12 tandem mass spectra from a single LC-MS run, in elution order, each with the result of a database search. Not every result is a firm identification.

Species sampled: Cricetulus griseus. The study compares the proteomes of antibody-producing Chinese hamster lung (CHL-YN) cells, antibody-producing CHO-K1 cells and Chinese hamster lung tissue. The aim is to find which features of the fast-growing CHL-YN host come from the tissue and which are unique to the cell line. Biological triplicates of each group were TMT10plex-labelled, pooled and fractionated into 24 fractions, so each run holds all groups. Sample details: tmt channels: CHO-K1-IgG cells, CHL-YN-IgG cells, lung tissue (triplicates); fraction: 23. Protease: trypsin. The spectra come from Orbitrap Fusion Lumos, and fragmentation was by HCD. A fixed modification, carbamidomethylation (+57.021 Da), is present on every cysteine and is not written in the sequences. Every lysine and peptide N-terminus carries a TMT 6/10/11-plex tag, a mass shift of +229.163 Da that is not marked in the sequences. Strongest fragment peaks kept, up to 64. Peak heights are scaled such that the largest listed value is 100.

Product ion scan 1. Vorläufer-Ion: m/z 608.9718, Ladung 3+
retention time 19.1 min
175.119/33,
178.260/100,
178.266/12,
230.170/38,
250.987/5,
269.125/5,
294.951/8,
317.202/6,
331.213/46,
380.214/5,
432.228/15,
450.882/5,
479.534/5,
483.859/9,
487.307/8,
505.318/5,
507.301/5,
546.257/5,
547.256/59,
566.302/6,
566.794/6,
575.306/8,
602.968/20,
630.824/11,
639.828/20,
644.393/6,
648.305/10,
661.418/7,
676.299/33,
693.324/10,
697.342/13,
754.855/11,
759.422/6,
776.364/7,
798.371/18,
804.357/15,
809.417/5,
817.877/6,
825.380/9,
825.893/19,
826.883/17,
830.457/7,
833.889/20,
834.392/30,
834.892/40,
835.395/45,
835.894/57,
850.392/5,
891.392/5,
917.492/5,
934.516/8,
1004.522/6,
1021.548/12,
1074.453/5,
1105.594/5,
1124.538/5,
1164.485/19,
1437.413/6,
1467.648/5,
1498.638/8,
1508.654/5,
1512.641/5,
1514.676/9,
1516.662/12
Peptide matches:
* SDDEQSSADKER - 99%
PTMs: only the fixed ones
Formula: C67[13C]8H123N19[15N]2O31
Error: +1.8 ppm
Bonds covered: 8 of 11
Stretches of unproven order: S7-D9, K10-E11
Ion assignments:
- y(1), 175.119
- y(3), 661.418
- y(3)++, 331.213
- y(6), 934.516
- y(7), 1021.548
- y(8)++, 575.306
- y(9)++, 639.828
- y(10)++, 697.342
- y(11)++, 754.855
- b(1), 317.202
- b(2), 432.228
- b(3), 547.256
- b(4), 676.299
- b(5), 804.357
- b(6), 891.392
- b(9), 1164.485
- b(11)++, 825.893
- y(3)-NH3, 644.393
- y(4)-NH3, 759.422
- y(4)-NH3++, 380.214
- y(5)-NH3, 830.457
- y(6)-NH3, 917.492
- y(7)-NH3, 1004.522
- y(8)-H2O++, 566.302
- y(8)-NH3++, 566.794
- y(9)-H2O++, 630.824
- a(4), 648.305
- a(5), 776.364
- precursor-H2O+++, 602.968
- internal KE, 487.307
- whole tag, 230.170

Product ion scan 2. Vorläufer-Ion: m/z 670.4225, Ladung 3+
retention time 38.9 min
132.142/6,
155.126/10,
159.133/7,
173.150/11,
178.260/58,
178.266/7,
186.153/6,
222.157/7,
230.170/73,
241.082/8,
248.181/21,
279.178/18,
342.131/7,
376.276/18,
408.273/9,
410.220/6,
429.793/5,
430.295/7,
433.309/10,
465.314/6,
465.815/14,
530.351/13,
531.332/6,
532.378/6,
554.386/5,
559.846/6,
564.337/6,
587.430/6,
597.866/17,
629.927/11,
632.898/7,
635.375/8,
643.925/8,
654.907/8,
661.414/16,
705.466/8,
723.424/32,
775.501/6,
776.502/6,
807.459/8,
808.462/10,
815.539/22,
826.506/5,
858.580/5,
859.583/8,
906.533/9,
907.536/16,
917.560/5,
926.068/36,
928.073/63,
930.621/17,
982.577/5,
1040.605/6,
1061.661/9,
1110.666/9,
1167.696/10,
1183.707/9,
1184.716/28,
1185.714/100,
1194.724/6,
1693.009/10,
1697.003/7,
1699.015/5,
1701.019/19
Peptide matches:
* LKDNKPSYK - 80%
* other - 20%
Ion assignments:
- y(1), 376.276
- y(4), 723.424
- y(6), 1194.724
- y(6)++, 597.866
- b(3), 815.539
- b(3)++, 408.273
- b(5)++, 643.925
- whole tag, 230.170

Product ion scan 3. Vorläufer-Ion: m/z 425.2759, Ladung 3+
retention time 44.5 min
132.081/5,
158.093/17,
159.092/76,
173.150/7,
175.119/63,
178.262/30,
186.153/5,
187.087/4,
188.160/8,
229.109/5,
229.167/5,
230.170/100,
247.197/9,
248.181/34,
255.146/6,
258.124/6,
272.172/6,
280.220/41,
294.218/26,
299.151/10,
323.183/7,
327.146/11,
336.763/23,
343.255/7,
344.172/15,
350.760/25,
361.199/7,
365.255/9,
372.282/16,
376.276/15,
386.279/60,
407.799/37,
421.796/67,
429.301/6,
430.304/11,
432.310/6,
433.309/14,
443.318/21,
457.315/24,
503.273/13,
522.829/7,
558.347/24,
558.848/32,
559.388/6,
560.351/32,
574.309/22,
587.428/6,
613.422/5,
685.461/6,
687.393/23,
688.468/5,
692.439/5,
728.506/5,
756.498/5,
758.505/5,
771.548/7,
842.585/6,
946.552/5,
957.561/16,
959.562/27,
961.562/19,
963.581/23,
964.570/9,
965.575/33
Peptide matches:
* KIAAAWR - 99%
PTMs: only the fixed ones
Formula: C54[13C]8H102N14[15N]2O12
Error: -1.1 ppm
Bonds covered: 6 of 6
Stretches of unproven order: none
Ion assignments:
- y(1), 175.119
- y(2), 361.199
- y(4), 503.273
- y(5), 574.309
- y(6), 687.393
- b(1), 587.428
- b(1)++, 294.218
- b(2)++, 350.760
- b(3), 771.548
- b(3)++, 386.279
- b(4), 842.585
- b(4)++, 421.796
- b(5)++, 457.315
- y(1)-NH3, 158.093
- y(2)-NH3, 344.172
- immonium W, 159.092
- whole tag, 230.170

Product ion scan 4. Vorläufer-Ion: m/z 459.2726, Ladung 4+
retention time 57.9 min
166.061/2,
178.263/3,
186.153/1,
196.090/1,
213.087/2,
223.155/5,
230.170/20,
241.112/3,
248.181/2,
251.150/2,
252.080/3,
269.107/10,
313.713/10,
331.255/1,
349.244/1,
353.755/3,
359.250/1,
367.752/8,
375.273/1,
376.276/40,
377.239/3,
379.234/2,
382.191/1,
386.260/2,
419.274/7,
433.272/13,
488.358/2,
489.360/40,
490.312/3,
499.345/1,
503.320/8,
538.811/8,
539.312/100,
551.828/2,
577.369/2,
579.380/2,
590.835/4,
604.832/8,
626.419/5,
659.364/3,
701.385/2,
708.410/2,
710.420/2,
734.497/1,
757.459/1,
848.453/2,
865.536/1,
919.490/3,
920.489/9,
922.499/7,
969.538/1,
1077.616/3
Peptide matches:
* FKMPDMHIK - 99%
PTMs: only the fixed ones
Formula: C76[13C]12H143N16[15N]3O18S2
Error: -0.0 ppm
Bonds covered: 7 of 8
Stretches of unproven order: P4-D5
Ion assignments:
- y(1), 376.276
- y(2), 489.360
- y(3), 626.419
- y(3)++, 313.713
- y(4), 757.459
- y(4)++, 379.234
- y(6), 969.538
- b(1), 377.239
- b(2), 734.497
- b(2)++, 367.752
- b(3), 865.536
- b(3)++, 433.272
- b(5), 1077.616
- b(5)++, 539.312
- b(6)++, 604.832
- y(1)-NH3, 359.250
- a(1), 349.244
- internal PD, 213.087
- internal HI-CO, 223.155
- internal MH-CO, 241.112
- internal HI, 251.150
- internal MH, 269.107
- internal MHI, 382.191
- internal KMPD, 701.385
- whole tag, 230.170

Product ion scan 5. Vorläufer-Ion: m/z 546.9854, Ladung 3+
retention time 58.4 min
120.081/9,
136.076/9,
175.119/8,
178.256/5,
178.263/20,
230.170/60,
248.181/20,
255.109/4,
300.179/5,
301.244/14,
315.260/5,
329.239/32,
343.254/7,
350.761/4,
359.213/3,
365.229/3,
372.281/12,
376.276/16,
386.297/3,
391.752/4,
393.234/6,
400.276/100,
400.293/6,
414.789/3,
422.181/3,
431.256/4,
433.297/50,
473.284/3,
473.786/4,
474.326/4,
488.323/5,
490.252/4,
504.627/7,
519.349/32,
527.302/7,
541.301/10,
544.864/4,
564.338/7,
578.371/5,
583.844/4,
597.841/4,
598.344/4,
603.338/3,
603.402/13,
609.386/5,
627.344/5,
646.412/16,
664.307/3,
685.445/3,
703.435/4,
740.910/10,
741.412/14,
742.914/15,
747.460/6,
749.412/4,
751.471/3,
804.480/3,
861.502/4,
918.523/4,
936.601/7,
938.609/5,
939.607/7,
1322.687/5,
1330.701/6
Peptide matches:
* LKQFLECSR - 90%
PTMs: only the fixed ones
Formula: C67[13C]8H125N17[15N]2O19S
Error: +0.9 ppm
Bonds covered: 7 of 8
Stretches of unproven order: C7-S8
Ion assignments:
- y(1), 175.119
- y(3), 422.181
- y(5), 664.307
- b(1), 343.254
- b(2)++, 350.761
- b(3)++, 414.789
- b(4)++, 488.323
- b(5)++, 544.864
- b(6)++, 609.386
- a(1), 315.260
- immonium F, 120.081
- whole tag, 230.170

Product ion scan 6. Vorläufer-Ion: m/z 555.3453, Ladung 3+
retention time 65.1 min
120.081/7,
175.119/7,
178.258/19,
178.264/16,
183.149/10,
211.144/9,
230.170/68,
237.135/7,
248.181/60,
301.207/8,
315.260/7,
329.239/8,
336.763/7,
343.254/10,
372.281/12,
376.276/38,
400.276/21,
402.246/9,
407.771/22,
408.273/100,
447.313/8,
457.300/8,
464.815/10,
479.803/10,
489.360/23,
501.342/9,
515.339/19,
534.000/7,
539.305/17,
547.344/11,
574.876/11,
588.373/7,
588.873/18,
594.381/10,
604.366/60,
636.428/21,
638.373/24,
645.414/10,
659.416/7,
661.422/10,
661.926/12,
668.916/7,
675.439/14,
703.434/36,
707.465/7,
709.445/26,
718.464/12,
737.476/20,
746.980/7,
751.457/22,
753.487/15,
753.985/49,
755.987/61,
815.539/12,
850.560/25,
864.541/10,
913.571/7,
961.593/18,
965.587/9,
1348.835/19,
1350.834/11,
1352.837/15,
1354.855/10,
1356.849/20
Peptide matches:
* AVFGVPLIVHVQR - 99%
PTMs: only the fixed ones
Formula: C76[13C]4H131N20[15N]O17
Error: +0.3 ppm
Bonds covered: 11 of 12
Stretches of unproven order: V11-Q12
Ion assignments:
- y(1), 175.119
- y(3), 402.246
- y(4), 539.305
- y(5), 638.373
- y(6), 751.457
- y(7), 864.541
- y(8), 961.593
- b(1), 301.207
- b(2), 400.276
- b(3), 547.344
- b(4), 604.366
- b(5), 703.434
- b(7), 913.571
- a(2), 372.281
- a(5), 675.439
- immonium F, 120.081
- whole tag, 230.170
Probable second peptide in the scan: LKDLTFLK, charge 3, m/z 555.70; its peaks: y(1) 376.276, y(2) 489.360, y(3) 636.428, y(4) 737.476, b(3) 815.539, y(5) 850.560, y(6) 965.587

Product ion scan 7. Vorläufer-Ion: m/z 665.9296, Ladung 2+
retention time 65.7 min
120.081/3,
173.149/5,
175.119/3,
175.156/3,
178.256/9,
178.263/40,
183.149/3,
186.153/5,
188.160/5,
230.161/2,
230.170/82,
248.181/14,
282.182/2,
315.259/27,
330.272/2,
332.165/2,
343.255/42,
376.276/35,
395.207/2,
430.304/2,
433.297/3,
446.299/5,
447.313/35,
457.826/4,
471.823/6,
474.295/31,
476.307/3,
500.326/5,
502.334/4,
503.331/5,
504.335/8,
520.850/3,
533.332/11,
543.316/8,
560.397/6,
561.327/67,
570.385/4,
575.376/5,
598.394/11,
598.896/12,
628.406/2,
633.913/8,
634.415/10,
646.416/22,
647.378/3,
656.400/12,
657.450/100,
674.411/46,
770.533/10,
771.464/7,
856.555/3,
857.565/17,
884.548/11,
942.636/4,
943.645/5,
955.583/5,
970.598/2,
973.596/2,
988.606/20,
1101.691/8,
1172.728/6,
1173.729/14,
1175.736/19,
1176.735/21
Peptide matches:
* LMSLPIAK - 99%
PTMs: only the fixed ones
Formula: C56[13C]8H113N11[15N]2O14S
Error: -1.0 ppm
Bonds covered: 7 of 7
Organism: Cricetulus griseus
Stretches of unproven order: none
Ion assignments:
- y(1), 376.276
- y(2), 447.313
- y(3), 560.397
- y(4), 657.450
- y(5), 770.533
- y(6), 857.565
- y(7), 988.606
- b(1), 343.255
- b(2), 474.295
- b(3), 561.327
- b(4), 674.411
- b(5), 771.464
- b(6), 884.548
- b(7), 955.583
- y(7)-H2O, 970.598
- b(3)-H2O, 543.316
- b(4)-H2O, 656.400
- a(1), 315.259
- a(2), 446.299
- a(3), 533.332
- a(4), 646.416
- a(6), 856.555
- internal PIA, 282.182
- internal MSL, 332.165
- whole tag, 230.170

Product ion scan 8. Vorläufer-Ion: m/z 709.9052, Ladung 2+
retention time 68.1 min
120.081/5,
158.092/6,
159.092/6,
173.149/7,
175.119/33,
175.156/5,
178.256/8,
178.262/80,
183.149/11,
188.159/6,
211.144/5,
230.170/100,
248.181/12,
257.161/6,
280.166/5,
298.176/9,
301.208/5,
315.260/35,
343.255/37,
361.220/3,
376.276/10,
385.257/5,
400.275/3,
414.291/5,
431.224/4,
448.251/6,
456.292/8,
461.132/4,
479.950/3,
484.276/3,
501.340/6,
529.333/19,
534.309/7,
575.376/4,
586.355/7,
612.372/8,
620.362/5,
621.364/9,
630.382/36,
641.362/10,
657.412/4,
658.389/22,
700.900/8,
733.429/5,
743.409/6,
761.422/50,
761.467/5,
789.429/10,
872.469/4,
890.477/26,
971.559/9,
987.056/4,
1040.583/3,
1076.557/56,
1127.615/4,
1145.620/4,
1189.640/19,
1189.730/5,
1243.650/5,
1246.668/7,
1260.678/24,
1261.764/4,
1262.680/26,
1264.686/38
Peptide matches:
* LWTMPISSVR - 99%
PTMs: only the fixed ones
Formula: C62[13C]4H108N15[15N]O16S
Error: +0.3 ppm
Bonds covered: 8 of 9
Organism: Cricetulus griseus
Stretches of unproven order: P5-I6
Ion assignments:
- y(1), 175.119
- y(3), 361.220
- y(4), 448.251
- y(6), 658.389
- y(7), 789.429
- y(8), 890.477
- y(9), 1076.557
- b(1), 343.255
- b(2), 529.333
- b(3), 630.382
- b(4), 761.422
- b(6), 971.559
- b(8), 1145.620
- y(1)-NH3, 158.092
- y(2)-NH3, 257.161
- y(4)-NH3, 431.224
- y(6)-NH3, 641.362
- y(8)-H2O, 872.469
- b(3)-H2O, 612.372
- b(4)-H2O, 743.409
- b(7)-H2O, 1040.583
- b(8)-H2O, 1127.615
- a(1), 315.260
- a(2), 501.340
- a(4), 733.429
- precursor-H2O++, 700.900
- internal PI-CO, 183.149
- internal PI, 211.144
- internal PIS-H2O, 280.166
- internal PIS, 298.176
- internal PISSV, 484.276
- immonium W, 159.092
- whole tag, 230.170

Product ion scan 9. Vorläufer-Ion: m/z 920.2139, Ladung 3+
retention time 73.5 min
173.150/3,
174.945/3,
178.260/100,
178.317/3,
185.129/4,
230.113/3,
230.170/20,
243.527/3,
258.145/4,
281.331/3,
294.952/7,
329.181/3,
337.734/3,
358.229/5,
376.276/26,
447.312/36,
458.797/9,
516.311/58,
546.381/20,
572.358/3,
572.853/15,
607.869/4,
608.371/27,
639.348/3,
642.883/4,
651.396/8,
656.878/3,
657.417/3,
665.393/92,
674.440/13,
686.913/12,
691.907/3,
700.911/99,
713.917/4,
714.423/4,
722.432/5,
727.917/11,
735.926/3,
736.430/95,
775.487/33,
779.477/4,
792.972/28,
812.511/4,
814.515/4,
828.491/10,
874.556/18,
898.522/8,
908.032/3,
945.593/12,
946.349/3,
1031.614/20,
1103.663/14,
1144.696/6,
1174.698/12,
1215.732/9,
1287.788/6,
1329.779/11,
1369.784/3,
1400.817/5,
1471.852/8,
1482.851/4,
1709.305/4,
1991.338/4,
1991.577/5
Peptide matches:
* SKLEDIANAALAASAVTQVAK - 99%
PTMs: only the fixed ones
Formula: C113[13C]12H215N28[15N]3O37
Error: -0.4 ppm
Bonds covered: 17 of 20
Stretches of unproven order: S1-K2, L3-E4, A13-S14
Ion assignments:
- y(1), 376.276
- y(2), 447.312
- y(3), 546.381
- y(4), 674.440
- y(5), 775.487
- y(6), 874.556
- y(7), 945.593
- y(9), 1103.663
- y(10), 1174.698
- y(11), 1287.788
- b(2)++, 337.734
- b(4)++, 458.797
- b(5), 1031.614
- b(5)++, 516.311
- b(6), 1144.696
- b(6)++, 572.853
- b(7), 1215.732
- b(7)++, 608.371
- b(8), 1329.779
- b(8)++, 665.393
- b(9), 1400.817
- b(9)++, 700.911
- b(10), 1471.852
- b(10)++, 736.430
- b(11)++, 792.972
- b(12)++, 828.491
- y(4)-NH3, 657.417
- b(8)-NH3++, 656.878
- b(9)-H2O++, 691.907
- b(10)-NH3++, 727.917
- b(14)-H2O++, 898.522
- internal IA, 185.129
- internal TQ, 230.113
- internal SAV, 258.145
- internal VTQ, 329.181
- whole tag, 230.170

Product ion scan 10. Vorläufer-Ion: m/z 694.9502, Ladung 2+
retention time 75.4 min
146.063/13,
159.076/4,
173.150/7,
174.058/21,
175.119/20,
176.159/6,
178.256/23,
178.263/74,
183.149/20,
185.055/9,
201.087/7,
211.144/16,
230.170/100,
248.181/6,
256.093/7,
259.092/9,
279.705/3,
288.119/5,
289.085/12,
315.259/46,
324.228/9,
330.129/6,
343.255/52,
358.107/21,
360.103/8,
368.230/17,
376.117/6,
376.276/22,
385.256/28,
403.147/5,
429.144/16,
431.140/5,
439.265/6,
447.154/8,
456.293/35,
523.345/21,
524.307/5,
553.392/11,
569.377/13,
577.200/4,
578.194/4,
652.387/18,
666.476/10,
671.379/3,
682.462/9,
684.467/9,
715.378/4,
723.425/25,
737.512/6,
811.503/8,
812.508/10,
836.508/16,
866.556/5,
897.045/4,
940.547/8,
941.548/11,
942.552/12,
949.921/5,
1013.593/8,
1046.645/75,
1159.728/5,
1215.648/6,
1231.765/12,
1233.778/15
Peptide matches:
* LPILAEFK - 99%
PTMs: only the fixed ones
Formula: C62[13C]8H115N11[15N]2O15
Error: +1.0 ppm
Bonds covered: 6 of 7
Stretches of unproven order: P2-I3
Ion assignments:
- y(1), 376.276
- y(2), 523.345
- y(3), 652.387
- y(4), 723.425
- y(5), 836.508
- y(7), 1046.645
- b(1), 343.255
- b(3), 553.392
- b(4), 666.476
- b(5), 737.512
- b(6), 866.556
- a(1), 315.259
- internal PIL, 324.228
- internal PILAE, 524.307
- internal PILAEF, 671.379
- whole tag, 230.170

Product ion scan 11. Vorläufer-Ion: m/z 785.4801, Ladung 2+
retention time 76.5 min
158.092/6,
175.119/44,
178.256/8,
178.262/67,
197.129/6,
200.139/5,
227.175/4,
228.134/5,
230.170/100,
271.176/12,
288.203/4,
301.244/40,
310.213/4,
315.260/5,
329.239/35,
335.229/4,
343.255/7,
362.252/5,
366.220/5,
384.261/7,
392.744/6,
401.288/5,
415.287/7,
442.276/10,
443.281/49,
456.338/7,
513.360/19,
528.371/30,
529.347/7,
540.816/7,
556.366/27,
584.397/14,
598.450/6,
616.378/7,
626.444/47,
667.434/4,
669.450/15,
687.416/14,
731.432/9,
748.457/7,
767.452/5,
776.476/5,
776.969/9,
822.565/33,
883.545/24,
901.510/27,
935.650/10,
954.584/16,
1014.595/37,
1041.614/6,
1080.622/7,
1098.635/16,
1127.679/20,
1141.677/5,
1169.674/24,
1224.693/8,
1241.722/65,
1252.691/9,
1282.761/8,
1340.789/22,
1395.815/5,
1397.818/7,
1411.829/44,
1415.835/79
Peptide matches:
* VNILDVASGALLR - 99%
PTMs: only the fixed ones
Formula: C67[13C]4H125N18[15N]O20
Error: +0.2 ppm
Bonds covered: 11 of 12
Stretches of unproven order: D5-V6
Ion assignments:
- y(1), 175.119
- y(2), 288.203
- y(3), 401.288
- y(5), 529.347
- y(6), 616.378
- y(7), 687.416
- y(9), 901.510
- y(10), 1014.595
- y(11), 1127.679
- y(12), 1241.722
- b(1), 329.239
- b(2), 443.281
- b(3), 556.366
- b(4), 669.450
- b(6), 883.545
- b(7), 954.584
- b(8), 1041.614
- b(9), 1098.635
- b(10), 1169.674
- b(11), 1282.761
- y(1)-NH3, 158.092
- y(2)-NH3, 271.176
- y(3)-NH3, 384.261
- y(12)-NH3, 1224.693
- b(5)-NH3, 767.452
- b(9)-H2O, 1080.622
- a(1), 301.244
- a(2), 415.287
- a(3), 528.371
- a(10), 1141.677
- precursor-H2O++, 776.476
- precursor-NH3++, 776.969
- internal NI-CO, 200.139
- internal IL, 227.175
- internal NI, 228.134
- whole tag, 230.170

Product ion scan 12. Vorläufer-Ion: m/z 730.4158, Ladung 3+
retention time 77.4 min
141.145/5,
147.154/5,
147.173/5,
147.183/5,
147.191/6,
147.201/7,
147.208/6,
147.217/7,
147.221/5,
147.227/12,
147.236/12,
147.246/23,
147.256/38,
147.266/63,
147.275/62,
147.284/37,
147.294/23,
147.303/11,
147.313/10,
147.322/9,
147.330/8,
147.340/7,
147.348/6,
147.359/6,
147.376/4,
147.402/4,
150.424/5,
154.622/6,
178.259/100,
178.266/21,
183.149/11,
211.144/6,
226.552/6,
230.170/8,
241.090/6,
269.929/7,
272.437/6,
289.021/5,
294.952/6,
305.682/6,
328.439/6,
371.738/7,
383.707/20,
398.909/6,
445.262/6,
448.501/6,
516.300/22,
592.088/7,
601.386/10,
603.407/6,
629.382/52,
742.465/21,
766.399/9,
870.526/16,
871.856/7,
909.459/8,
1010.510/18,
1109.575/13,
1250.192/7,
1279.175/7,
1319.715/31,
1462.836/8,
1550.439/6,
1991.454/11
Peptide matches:
* GSAALLQPLVTQMVNVYR - 90%
PTMs: only the fixed ones
Formula: C95[13C]4H166N25[15N]O27S
Error: +0.7 ppm
Bonds covered: 8 of 17
Stretches of unproven order: G1-A3, P8-L9, Q12-R18
Ion assignments:
- y(7), 909.459
- y(8), 1010.510
- y(9), 1109.575
- y(11), 1319.715
- b(3), 445.262
- b(4), 516.300
- b(5), 629.382
- b(6), 742.465
- b(7), 870.526
- a(5), 601.386
- whole tag, 230.170